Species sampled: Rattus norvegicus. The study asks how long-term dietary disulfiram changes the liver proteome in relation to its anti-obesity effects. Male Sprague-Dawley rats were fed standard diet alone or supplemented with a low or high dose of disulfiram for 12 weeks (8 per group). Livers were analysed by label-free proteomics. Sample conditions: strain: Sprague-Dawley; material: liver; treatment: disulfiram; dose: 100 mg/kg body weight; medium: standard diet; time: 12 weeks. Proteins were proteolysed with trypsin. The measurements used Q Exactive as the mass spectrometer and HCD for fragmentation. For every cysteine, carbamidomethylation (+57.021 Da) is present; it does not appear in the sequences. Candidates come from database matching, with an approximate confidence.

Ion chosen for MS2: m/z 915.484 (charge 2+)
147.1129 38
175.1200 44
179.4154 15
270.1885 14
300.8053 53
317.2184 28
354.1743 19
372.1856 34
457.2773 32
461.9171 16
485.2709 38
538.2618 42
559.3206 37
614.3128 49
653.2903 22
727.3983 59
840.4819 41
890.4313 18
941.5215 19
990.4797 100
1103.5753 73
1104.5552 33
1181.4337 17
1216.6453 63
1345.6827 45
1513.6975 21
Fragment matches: {"147.1129": "y(1)", "317.2184": "y(3)", "354.1743": "b(4)-18", "372.1856": "b(4)", "457.2773": "a(5)", "485.2709": "b(5)", "559.3206": "y(5)", "614.3128": "b(6)", "727.3983": "b(7)", "840.4819": "b(8)", "941.5215": "b(9)", "990.4797": "y(9)", "1103.5753": "y(10)", "1216.6453": "y(11)", "1345.6827": "y(12)"}
Top candidate: KGGEIEILTNTDNQGIK
Match confidence: 0.99
Modified residues: none
Formula: C77H132N22O29
Share of listed intensity explained: 69%
Backbone bonds with an ion: 9 of 16
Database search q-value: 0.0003
Protein: IQ motif containing GTPase activating protein 2 (Iqgap2, A0A8I6AM38)
Location: 856-872
Species: Rattus norvegicus
Observed mass: 1828.953 Da